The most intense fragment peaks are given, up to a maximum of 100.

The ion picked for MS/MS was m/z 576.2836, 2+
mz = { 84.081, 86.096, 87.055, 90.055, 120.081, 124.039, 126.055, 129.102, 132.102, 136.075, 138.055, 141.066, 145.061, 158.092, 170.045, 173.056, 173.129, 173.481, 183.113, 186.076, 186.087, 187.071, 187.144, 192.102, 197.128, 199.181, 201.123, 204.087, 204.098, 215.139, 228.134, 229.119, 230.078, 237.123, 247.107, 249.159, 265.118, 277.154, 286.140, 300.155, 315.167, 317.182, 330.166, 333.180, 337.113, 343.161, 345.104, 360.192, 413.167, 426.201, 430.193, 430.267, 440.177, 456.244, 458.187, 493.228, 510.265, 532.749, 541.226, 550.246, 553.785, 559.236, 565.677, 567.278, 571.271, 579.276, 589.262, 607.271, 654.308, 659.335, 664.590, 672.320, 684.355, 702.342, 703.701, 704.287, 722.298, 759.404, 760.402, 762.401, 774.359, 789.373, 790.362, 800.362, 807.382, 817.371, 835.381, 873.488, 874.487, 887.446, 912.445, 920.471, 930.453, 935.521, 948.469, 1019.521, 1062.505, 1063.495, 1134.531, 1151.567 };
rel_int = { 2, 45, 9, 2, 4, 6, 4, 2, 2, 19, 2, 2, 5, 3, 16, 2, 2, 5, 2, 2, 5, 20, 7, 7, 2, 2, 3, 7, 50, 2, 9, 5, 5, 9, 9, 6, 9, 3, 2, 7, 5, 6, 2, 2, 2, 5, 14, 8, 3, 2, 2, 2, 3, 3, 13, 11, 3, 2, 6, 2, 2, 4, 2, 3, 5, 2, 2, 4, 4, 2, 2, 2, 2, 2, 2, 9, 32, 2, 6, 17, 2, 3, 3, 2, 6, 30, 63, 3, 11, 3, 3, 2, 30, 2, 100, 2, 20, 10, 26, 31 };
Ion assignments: 86.096 -> imm. L/I, 87.055 -> imm. N, 90.055 -> y1, 136.075 -> imm. Y, 145.061 -> internal DG-CO, 173.056 -> internal DG, 186.087 -> y2-H2O, 187.071 -> y2-NH3, 187.144 -> internal TL-CO, 197.128 -> internal TL-H2O, 201.123 -> internal LD-CO, 204.098 -> y2, 215.139 -> internal TL, 228.134 -> internal IN, 229.119 -> internal LD, 230.078 -> internal DGG, 237.123 -> a2, 247.107 -> b2-H2O, 265.118 -> b2, 286.140 -> internal LDG, 300.155 -> y3-NH3, 317.182 -> y3, 330.166 -> internal TLD, 343.161 -> internal LDGG, 345.104 -> internal DGGD, 360.192 -> b3-H2O, 430.267 -> y4, 456.244 -> internal DIIN, 493.228 -> b4, 550.246 -> b5, 567.278 -> parent-H2O 2+, 579.276 -> a6, 589.262 -> b6-H2O, 607.271 -> b6, 659.335 -> y7, 704.287 -> b7-H2O, 722.298 -> b7, 774.359 -> y8, 807.382 -> a8, 817.371 -> b8-H2O, 835.381 -> b8, 887.446 -> y9, 920.471 -> a9, 930.453 -> b9-H2O, 948.469 -> b9, 1062.505 -> b10
Likeliest peptide: YTLDGGDIINA (99%)
Elemental formula: C50H78N12O19 | Theoretical neutral mass: 1150.5506 Da | Precursor error: +1.8 ppm | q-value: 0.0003 | Source protein: Small ribosomal subunit protein RACK1 (RACK1, P63244) | Residues: 228-238 | Taxon: Homo sapiens

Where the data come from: The sample was prepared from Homo sapiens. Digestion enzyme: none used. Data were collected on Orbitrap Fusion.